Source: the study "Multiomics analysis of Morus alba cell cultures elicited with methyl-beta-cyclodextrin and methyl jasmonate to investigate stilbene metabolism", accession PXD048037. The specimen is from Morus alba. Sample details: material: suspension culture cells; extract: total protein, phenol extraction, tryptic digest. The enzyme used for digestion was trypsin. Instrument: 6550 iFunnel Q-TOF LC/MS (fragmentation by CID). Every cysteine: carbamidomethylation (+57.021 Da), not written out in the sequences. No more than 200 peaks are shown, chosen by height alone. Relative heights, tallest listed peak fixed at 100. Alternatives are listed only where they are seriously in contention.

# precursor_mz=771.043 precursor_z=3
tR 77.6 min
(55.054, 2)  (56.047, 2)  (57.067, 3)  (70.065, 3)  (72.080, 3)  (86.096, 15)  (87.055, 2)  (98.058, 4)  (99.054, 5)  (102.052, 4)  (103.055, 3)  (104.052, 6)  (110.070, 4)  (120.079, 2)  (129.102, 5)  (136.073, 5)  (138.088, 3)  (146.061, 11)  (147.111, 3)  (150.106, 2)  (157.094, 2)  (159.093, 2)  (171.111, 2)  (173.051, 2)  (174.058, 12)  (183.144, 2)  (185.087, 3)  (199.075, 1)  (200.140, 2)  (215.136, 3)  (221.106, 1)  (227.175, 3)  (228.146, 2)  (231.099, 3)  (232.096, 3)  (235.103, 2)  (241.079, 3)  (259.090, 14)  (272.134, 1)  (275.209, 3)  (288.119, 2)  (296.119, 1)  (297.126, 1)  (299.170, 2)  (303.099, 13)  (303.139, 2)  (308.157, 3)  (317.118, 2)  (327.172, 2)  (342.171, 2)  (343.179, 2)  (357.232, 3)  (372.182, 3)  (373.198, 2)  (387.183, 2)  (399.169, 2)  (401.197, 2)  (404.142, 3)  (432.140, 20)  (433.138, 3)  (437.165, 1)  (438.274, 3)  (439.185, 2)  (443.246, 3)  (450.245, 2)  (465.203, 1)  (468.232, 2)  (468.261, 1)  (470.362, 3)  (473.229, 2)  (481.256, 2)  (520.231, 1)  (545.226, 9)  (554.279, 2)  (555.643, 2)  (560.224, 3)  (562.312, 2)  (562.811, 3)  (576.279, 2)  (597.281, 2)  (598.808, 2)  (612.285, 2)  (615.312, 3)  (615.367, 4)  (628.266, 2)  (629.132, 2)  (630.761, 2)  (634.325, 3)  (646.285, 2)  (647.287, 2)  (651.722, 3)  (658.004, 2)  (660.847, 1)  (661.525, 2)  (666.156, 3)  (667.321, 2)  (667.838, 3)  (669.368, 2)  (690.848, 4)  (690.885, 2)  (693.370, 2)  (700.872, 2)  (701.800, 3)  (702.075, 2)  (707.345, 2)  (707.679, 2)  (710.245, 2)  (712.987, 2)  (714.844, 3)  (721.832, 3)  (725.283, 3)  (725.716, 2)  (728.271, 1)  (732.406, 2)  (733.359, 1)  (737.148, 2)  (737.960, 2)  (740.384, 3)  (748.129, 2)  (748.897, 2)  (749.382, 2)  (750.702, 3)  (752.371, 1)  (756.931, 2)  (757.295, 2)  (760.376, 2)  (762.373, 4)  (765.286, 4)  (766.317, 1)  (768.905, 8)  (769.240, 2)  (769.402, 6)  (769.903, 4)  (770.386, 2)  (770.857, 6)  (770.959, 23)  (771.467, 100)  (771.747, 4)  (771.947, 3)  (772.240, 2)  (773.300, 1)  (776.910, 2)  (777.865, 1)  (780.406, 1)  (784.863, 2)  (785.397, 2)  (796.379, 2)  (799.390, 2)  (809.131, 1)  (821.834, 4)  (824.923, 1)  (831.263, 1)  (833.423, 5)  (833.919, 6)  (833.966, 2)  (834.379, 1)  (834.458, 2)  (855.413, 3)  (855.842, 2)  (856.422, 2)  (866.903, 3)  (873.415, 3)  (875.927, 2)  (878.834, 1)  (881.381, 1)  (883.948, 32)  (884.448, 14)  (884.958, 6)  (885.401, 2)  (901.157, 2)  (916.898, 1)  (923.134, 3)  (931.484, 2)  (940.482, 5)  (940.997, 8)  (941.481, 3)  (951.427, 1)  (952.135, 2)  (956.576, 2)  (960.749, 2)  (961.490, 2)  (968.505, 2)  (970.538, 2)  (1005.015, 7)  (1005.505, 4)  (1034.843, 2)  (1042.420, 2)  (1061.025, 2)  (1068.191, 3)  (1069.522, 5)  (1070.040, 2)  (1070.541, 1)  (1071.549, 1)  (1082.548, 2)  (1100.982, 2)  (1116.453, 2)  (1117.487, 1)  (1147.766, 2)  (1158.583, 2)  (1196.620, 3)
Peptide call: (ac)-MEEITEGVNAINIGSGDTYKK (prob. 99%)
Modifications: acetylation on the N-terminus
Calculated mass: 2310.1049 Da
Intensity explained: 35%
Source protein: DNA/RNA-binding protein Alba-like domain-containing protein (L484_022390, W9QSY7)
Position in protein: 1-21
Measured neutral mass: 2310.107 Da
Order not fixed by the main ion series: N9-I11, G14-T18
Annotated peaks: y17++ at 883.95, b3 at 432.14, immonium L/I at 86.10, y17++ isotope at 884.45, internal-EE at 259.09, b2 at 303.10, b1 at 174.06, a1 at 146.06, b4 at 545.23, y15++ at 768.91, y19++ at 1005.02, immonium M at 104.05, y15++ isotope at 769.40, y16++ isotope at 833.92, y18++ at 940.48, immonium Y at 136.07, y1-H2O at 129.10, y16++ at 833.42, y20++ at 1069.52, y15++ 2nd isotope at 769.90, y13++ at 690.85, immonium V at 72.08, a3 at 404.14, y8 at 855.41, y2 at 275.21, y3 at 438.27, y1 at 147.11, internal-EE-H2O at 241.08, y14++ at 740.38, b5 at 646.29, y18-H2O++ at 931.48, y20-NH3++ at 1061.03, b5-H2O at 628.27, immonium N at 87.06, y8 isotope at 856.42, internal-TEG at 288.12, y9 at 968.51, y10 at 1082.55, internal-TEGV at 387.18, internal-IG at 171.11, b6-H2O at 757.30, y15-NH3++ at 760.38, internal-NAI at 299.17, y16-NH3++ at 824.92, internal-GDTY at 437.17